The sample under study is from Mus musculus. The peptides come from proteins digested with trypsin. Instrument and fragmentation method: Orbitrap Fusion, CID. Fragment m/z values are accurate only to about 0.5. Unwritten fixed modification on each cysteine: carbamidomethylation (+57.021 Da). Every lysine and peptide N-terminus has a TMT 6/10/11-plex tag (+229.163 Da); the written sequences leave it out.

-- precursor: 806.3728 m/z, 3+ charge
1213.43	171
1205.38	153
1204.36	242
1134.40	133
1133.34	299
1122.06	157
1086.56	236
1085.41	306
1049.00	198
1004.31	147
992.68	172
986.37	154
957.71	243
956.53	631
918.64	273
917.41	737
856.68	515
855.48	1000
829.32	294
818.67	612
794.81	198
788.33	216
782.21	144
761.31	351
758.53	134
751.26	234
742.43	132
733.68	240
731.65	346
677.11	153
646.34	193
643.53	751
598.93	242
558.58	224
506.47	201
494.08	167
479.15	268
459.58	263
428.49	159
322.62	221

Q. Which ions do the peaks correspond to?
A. y4 506.47 | y5 +H 643.53 | y6 +D 758.53 | y7 +P 855.48 | y7(2+) 428.49 | y8 +T 956.53 | y9 +E 1085.41 | y10 +Q 1213.43 | y13(2+) +SEA 751.26 | y15(2+) +GV 829.32 | b4 646.34 | b5 +D 761.31 | b7 +GV 917.41 | b8 +S 1004.31 | b9 +E 1133.34 | b10 +A 1204.36 | b12(2+) +QE 731.65 | b13(2+) +T 782.21 | b19(2+) 1122.06 | b8-H2O 986.37 | y7 13C 856.68 | y8 13C 957.71 | y9 13C 1086.56 | b9 13C 1134.40 | b10 13C 1205.38

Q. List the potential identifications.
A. GEDDDGVSEAQETPDHAIFR (99%)

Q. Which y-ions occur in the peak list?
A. y4, y5, y6, y7, y8, y9, y10, y13 and y15.

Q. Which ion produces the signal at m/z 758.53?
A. Identity of m/z 758.53: y6 - the last 6 residues (DHAIFR), charge 1+.